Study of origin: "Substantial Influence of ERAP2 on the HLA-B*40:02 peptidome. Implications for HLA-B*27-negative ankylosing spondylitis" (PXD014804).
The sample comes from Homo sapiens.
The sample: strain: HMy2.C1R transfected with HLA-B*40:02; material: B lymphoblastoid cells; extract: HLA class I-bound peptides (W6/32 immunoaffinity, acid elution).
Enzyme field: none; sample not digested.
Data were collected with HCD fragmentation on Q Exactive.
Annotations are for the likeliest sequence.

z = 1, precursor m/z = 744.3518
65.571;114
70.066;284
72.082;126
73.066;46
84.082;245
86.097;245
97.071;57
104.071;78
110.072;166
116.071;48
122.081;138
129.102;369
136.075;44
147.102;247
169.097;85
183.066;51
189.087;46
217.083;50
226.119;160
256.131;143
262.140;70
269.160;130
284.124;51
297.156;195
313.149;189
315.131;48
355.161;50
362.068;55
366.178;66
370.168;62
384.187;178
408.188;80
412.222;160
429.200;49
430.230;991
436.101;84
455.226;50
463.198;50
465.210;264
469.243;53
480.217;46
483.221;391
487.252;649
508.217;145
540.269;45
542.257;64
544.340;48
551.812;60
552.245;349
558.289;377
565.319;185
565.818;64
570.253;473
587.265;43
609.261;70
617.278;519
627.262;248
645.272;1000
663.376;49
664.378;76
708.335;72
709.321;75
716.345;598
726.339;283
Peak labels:
y3: 262.140
y5: 430.230
y6: 487.252
y7: 558.289
b4: 315.131
b6: 483.221
b7: 570.253
y5-H2O: 412.222
y6-H2O: 469.243
b6-H2O: 465.210
b7-H2O: 552.245
b8-H2O: 609.261
a6: 455.226
a7: 542.257
prec-H2O: 726.339
internal PA: 169.097
internal AGP: 226.119
internal PAS: 256.131
internal AGPA: 297.156
internal GPAS: 313.149
internal EAGP: 355.161
P immonium: 70.066
V immonium: 72.082
Suggested sequence: GEAGPASGV - 0.99
Modifications: none
Backbone bonds with an ion: 5 of 8
Source protein: Ankyrin repeat and KH domain-containing protein 1 (ANKHD1, Q8IWZ3)
Location: 48-56
Organism: Homo sapiens
Measured neutral mass: 743.345 Da
Order not fixed by the main ion series: G1-E2, P5-A6, G8-V9